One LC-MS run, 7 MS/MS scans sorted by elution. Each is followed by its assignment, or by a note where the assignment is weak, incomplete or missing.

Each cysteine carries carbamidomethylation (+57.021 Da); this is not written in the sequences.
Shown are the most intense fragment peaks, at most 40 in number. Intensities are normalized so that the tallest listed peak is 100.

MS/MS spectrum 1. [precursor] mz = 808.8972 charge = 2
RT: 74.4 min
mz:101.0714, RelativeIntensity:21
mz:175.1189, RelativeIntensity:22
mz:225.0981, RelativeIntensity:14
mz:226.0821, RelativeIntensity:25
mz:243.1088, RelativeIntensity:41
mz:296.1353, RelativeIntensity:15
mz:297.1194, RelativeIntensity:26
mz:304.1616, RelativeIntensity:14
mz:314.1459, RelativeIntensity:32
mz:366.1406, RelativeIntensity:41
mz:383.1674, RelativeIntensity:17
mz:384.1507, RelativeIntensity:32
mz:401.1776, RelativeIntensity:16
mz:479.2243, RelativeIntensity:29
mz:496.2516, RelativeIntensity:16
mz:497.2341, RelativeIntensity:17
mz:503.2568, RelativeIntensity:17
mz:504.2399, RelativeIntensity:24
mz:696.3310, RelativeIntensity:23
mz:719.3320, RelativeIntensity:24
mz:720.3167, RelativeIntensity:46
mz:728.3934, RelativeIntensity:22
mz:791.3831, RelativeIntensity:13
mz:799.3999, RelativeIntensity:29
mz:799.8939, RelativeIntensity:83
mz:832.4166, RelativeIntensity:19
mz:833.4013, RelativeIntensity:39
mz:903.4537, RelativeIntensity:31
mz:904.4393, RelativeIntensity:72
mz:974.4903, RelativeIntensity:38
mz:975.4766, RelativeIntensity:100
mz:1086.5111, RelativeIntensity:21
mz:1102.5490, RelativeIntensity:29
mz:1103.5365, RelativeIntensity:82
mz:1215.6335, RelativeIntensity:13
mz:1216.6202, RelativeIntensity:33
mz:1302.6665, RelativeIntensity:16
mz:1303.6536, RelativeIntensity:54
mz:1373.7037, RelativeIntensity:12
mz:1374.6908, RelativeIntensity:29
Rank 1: QNASLQAAITDAEQ(+0.98)R
Probability: 99%
Alternatives: -
Marked peaks:
101.0714,a1
175.1189,y1
225.0981,b2-H2O
226.0821,b2-NH3
243.1088,b2
296.1353,b3-H2O
297.1194,b3-NH3
304.1616,y2
314.1459,b3
383.1674,b4-H2O
384.1507,b4-NH3
401.1776,b4
496.2516,b5-H2O
497.2341,b5-NH3
504.2399,y4
696.3310,b7-NH3
720.3167,y6
799.8939,p-H2O++
833.4013,y7
904.4393,y8
975.4766,y9
1086.5111,y10-NH3
1103.5365,y10
1216.6202,y11
1303.6536,y12
1374.6908,y13

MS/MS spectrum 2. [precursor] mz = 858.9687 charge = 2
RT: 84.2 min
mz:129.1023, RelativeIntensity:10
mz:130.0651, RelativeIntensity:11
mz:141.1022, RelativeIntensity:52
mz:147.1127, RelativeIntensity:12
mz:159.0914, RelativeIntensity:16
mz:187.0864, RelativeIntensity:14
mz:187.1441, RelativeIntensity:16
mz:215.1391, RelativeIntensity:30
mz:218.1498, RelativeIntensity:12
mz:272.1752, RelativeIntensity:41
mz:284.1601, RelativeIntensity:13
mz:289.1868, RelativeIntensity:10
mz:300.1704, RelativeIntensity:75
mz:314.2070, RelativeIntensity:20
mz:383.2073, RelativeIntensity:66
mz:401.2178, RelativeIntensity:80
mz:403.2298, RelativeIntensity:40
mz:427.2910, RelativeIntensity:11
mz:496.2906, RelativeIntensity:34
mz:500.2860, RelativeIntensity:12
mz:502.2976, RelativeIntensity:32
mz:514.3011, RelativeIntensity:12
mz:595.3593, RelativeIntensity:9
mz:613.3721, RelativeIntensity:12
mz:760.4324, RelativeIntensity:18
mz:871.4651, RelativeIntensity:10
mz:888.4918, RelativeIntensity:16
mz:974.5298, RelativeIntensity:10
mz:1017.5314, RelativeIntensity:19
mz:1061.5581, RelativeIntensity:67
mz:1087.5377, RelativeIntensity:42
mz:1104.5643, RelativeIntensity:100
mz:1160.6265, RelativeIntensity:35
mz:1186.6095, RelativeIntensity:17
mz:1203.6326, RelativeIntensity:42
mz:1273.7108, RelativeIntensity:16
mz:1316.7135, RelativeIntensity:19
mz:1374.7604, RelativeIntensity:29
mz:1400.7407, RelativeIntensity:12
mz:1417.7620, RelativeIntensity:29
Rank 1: LWTLVSEQTR(+0.98)VNAAK
Probability: 90%
Alternatives: -
Marked peaks:
129.1023,y1-H2O
147.1127,y1
159.0914,W immonium
187.1441,internal-TL-CO
215.1391,internal-TL
218.1498,y2
272.1752,a2
289.1868,y3
300.1704,b2
314.2070,internal-TLV
383.2073,b3-H2O
401.2178,b3
403.2298,y4
496.2906,b4-H2O
500.2860,internal-WTLV
502.2976,y5
514.3011,b4
595.3593,b5-H2O
613.3721,b5
760.4324,y7
871.4651,y8-NH3
888.4918,y8
1017.5314,y9
1087.5377,y10-NH3
1104.5643,y10
1186.6095,y11-NH3
1203.6326,y11
1316.7135,y12
1400.7407,y13-NH3
1417.7620,y13

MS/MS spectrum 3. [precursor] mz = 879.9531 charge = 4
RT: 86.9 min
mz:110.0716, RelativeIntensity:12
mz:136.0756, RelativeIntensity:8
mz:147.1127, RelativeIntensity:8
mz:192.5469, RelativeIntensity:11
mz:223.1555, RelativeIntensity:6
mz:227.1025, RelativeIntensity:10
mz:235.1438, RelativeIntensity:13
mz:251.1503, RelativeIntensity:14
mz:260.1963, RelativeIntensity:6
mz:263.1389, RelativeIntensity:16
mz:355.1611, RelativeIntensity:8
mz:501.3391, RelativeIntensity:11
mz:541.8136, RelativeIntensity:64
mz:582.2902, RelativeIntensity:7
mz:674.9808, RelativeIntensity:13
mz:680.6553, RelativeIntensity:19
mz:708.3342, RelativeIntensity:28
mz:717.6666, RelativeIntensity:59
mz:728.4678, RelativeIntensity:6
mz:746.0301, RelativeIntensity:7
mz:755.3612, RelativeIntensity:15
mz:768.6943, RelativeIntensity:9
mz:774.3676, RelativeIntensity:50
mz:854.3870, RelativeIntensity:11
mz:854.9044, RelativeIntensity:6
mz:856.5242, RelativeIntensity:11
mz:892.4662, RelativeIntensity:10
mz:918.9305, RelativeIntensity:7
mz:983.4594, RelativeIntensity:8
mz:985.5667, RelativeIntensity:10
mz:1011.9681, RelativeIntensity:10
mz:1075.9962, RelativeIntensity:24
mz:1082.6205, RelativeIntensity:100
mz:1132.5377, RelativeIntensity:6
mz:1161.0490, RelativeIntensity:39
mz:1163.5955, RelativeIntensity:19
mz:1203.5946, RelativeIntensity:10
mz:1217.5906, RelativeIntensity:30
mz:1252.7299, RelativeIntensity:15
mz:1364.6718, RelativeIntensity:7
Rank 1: HLEQQEGQLEHLEHQEGQLGLPEQQVLQLK selected as M+1
Probability: 90%
Alternatives: -
Marked peaks:
110.0716,H immonium
147.1127,y1
223.1555,a2
227.1025,internal-PE
251.1503,b2
260.1963,y2
355.1611,internal-PEQ
501.3391,y4
541.8136,y9++
582.2902,internal-PEQQV
674.9808,b17+++
717.6666,b18+++
728.4678,y6
755.3612,b19+++
774.3676,b20+++
854.9044,b14++
856.5242,y7
918.9305,b15++
983.4594,b16++
985.5667,y8
1011.9681,b17++
1075.9962,b18++
1082.6205,y9
1132.5377,b19++
1161.0490,b20++
1217.5906,b21++
1252.7299,y11

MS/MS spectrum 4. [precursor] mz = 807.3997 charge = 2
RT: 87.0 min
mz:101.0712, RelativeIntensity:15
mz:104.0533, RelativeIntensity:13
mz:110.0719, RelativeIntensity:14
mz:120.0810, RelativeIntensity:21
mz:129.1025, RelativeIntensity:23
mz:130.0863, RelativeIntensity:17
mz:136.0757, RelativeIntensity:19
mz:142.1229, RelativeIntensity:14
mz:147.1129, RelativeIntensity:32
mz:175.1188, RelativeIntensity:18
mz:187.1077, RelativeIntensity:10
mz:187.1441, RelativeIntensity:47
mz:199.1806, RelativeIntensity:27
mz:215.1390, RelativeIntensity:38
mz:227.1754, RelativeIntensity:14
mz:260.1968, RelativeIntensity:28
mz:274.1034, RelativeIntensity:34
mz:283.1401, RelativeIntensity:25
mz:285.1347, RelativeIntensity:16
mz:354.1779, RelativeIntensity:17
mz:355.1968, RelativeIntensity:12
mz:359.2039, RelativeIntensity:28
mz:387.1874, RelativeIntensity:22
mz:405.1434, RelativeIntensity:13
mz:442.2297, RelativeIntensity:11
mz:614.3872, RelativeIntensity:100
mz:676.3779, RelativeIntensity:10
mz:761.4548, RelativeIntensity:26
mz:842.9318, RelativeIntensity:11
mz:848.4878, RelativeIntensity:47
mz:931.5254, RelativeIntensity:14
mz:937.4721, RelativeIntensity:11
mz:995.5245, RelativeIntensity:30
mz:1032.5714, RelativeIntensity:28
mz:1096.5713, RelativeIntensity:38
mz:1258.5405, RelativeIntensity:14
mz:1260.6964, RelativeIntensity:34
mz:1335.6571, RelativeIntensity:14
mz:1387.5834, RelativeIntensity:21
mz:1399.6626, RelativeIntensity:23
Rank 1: ITGDMTM(+15.99)SFPSGIIK
Probability: 99%
Alternatives: -
Marked peaks:
104.0533,M immonium
120.0810,F immonium
129.1025,y1-H2O
130.0863,y1-NH3
147.1129,y1
187.1441,a2
199.1806,internal-II-CO
215.1390,b2
227.1754,internal-II
260.1968,y2
274.1034,internal-TGD
355.1968,internal-PSGI
387.1874,b4
405.1434,internal-TGDM
614.3872,y6
761.4548,y7
848.4878,y8
931.5254,y9-CH4SO
995.5245,y9
1032.5714,y10-CH4SO
1096.5713,y10
1335.6571,y13-CH4SO
1399.6626,y13

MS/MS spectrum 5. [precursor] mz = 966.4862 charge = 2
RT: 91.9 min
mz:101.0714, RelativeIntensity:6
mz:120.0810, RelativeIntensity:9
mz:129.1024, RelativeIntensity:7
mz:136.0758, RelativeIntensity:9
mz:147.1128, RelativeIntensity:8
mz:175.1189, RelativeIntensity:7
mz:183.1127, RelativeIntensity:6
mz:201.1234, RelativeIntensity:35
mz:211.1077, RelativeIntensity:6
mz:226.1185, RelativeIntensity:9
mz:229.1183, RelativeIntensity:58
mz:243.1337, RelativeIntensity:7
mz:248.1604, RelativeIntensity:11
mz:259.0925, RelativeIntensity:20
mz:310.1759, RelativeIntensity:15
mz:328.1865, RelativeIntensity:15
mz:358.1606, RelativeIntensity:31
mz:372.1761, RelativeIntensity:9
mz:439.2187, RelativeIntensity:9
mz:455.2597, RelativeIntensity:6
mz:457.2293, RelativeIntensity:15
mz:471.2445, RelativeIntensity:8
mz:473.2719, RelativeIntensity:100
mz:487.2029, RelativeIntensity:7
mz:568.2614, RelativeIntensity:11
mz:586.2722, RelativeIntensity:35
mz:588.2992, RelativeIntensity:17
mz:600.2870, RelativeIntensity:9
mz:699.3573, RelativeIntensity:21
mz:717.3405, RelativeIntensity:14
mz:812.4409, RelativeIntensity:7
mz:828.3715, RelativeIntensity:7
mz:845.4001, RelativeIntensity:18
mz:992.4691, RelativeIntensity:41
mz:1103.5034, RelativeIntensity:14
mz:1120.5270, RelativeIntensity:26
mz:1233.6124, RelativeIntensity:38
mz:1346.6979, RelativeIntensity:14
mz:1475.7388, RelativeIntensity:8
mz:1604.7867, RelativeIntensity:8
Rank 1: EVVQ(+0.98)EILQFQEDPQTK
Probability: 99%
Alternatives: -
Marked peaks:
101.0714,Q immonium
120.0810,F immonium
129.1024,y1-H2O
147.1128,y1
201.1234,a2
211.1077,b2-H2O
226.1185,internal-PQ
229.1183,b2
243.1337,internal-EI
248.1604,y2
259.0925,internal-Q(+0.98)E
310.1759,b3-H2O
328.1865,b3
358.1606,internal-VQ(+0.98)E
372.1761,internal-Q(+0.98)EI
439.2187,b4-H2O
455.2597,y4-H2O
457.2293,b4
471.2445,internal-VQ(+0.98)EI
473.2719,y4
568.2614,b5-H2O
586.2722,b5
588.2992,y5
699.3573,b6
717.3405,y6
812.4409,b7
828.3715,y7-NH3
845.4001,y7
992.4691,y8
1103.5034,y9-NH3
1120.5270,y9
1233.6124,y10
1346.6979,y11
1475.7388,y12
1604.7867,y13

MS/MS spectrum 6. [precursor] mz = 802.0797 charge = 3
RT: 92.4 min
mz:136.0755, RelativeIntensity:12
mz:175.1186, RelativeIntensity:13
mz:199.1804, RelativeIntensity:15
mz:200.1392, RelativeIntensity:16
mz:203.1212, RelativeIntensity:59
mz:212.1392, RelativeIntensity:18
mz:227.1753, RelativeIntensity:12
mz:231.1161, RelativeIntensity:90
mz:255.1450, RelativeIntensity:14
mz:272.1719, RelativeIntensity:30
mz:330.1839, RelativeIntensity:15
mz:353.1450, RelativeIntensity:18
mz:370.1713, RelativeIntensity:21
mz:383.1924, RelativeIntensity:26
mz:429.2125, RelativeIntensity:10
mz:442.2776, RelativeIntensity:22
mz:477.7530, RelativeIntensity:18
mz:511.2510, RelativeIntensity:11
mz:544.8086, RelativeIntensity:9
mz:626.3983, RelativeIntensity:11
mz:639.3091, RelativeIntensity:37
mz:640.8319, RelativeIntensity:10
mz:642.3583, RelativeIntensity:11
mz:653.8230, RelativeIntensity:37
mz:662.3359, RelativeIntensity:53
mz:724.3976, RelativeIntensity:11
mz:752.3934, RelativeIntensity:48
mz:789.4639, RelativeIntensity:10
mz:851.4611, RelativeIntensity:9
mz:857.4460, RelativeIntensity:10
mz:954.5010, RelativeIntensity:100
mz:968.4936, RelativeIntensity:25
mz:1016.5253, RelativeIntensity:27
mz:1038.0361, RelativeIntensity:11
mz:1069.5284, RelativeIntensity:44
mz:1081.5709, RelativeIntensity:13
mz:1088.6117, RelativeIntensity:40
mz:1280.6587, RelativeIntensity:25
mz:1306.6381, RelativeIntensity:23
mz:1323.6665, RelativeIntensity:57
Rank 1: MVVPGLDGAQIPR(+0.98)DPSQQELPR
Probability: 90%
Alternatives: -
Marked peaks:
175.1186,y1
203.1212,a2
231.1161,b2
255.1450,y2-NH3
272.1719,y2
330.1839,b3
370.1713,internal-PR(+0.98)D
383.1924,internal-PGLD
477.7530,y8++
511.2510,internal-PGLDGA
642.3583,y5
653.8230,y11-NH3++
662.3359,y11++
857.4460,y7
954.5010,y8
968.4936,b10
1038.0361,y19++
1069.5284,y9
1081.5709,b11
1306.6381,y11-NH3
1323.6665,y11

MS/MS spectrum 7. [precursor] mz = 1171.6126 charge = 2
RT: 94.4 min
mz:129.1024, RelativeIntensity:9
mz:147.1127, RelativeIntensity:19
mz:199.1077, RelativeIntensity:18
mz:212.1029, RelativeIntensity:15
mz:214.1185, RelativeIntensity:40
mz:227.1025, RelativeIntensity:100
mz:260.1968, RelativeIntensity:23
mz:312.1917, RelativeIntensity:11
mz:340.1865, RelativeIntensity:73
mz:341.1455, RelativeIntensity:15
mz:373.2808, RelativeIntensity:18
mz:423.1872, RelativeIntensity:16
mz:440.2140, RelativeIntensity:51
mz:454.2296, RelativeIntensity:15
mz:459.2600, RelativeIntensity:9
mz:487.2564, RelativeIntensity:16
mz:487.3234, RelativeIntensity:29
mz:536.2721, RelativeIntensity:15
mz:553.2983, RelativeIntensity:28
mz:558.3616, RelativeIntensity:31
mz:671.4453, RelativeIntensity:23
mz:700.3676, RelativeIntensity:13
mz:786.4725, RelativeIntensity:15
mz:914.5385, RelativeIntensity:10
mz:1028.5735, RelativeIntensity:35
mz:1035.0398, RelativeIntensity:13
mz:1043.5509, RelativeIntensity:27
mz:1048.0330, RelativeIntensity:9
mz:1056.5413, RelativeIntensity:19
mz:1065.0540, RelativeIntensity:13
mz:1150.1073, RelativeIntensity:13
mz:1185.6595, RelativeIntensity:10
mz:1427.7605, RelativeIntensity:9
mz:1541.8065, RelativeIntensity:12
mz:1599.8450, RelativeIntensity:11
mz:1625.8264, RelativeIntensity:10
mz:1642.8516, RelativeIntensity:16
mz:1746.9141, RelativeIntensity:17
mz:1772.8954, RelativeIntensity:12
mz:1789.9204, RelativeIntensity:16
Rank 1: VNPEIFTNNQRN(+0.98)QDLANLIK
Probability: 50%
Alternatives: VNPEIFTNNQR(+0.98)NQDLANLIK (confidence 35%); VNPEIFTNNQRNQ(+0.98)DLANLIK (confidence 15%)
Marked peaks, taking the likeliest candidate:
129.1024,y1-H2O
147.1127,y1
199.1077,internal-PE-CO
212.1029,internal-NP
214.1185,b2
227.1025,internal-PE
260.1968,y2
340.1865,internal-PEI
341.1455,internal-NPE
373.2808,y3
423.1872,b4-NH3
440.2140,b4
454.2296,internal-NPEI
487.2564,internal-PEIF
487.3234,y4
536.2721,b5-NH3
553.2983,b5
558.3616,y5
671.4453,y6
700.3676,b6
786.4725,y7
914.5385,y8
1056.5413,y18-NH3++
1065.0540,y18++
1185.6595,y10
1427.7605,y12
1541.8065,y13
1625.8264,y14-NH3
1642.8516,y14
1772.8954,y15-NH3
1789.9204,y15

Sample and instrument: The sample was sourced from Homo sapiens. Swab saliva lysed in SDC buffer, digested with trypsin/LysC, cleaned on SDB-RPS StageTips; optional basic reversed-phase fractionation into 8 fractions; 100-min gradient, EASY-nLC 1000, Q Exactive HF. The proteins were cleaved with trypsin. Ion dissociation was performed by HCD.